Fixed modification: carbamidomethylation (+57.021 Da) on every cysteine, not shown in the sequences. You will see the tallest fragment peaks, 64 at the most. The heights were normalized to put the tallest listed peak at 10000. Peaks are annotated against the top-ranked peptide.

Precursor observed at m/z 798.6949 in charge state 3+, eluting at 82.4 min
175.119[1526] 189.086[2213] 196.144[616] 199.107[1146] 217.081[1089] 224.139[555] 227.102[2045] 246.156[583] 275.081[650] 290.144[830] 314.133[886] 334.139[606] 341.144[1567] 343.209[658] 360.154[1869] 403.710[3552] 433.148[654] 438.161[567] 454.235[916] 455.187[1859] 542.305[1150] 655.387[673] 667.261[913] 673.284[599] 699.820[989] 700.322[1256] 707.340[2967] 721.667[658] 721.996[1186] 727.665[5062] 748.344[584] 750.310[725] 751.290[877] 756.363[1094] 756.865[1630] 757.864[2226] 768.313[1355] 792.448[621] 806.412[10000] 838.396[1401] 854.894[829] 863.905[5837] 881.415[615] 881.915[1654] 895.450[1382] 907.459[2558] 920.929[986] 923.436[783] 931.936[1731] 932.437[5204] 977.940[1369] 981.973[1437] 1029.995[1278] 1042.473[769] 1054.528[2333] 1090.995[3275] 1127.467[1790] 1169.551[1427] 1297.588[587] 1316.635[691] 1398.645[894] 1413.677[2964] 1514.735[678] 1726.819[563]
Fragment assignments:
175.119 → y1
343.209 → y3
542.305 → y5
655.387 → y6
792.448 → y7
1297.588 → y11
1398.645 → y12
699.820 → y12++
756.363 → y13++
881.415 → y15++
931.936 → y16++
433.148 → b4
454.235 → y4-NH3
923.436 → y16-NH3++
700.322 → y12++ isotope
756.865 → y13++ isotope
Assignment: GTNCVTSYLTDCETHLAQAPR
Confidence: good, 90%
Precursor error: -4.6 ppm
Bond coverage: 11 of 20
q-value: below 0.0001
Source protein: Fatty-acid amide hydrolase 1 (Faah, G3GYM8)
Protein positions: 110-130
Apparently also in the isolation window: DTPENNPDTPFDFTPENYKR (3+), giving b2 217.081, b3 314.133, b7 768.313, y6 806.412, y7 907.459, y8 1054.528, y9 1169.551, y11 1413.677

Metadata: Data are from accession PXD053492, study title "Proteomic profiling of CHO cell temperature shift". Sample from Cricetulus griseus. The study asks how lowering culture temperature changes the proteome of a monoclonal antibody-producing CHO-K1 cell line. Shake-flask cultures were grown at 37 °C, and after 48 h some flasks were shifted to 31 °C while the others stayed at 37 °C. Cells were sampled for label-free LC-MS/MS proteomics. Conditions of this sample: strain: CHO-K1 (monoclonal antibody producing); material: cells; medium: SFM-II; treatment: temperature shift to 31 °C. The peptides come from proteins digested with trypsin. The instrument in this experiment was Orbitrap Eclipse; ions were fragmented by HCD.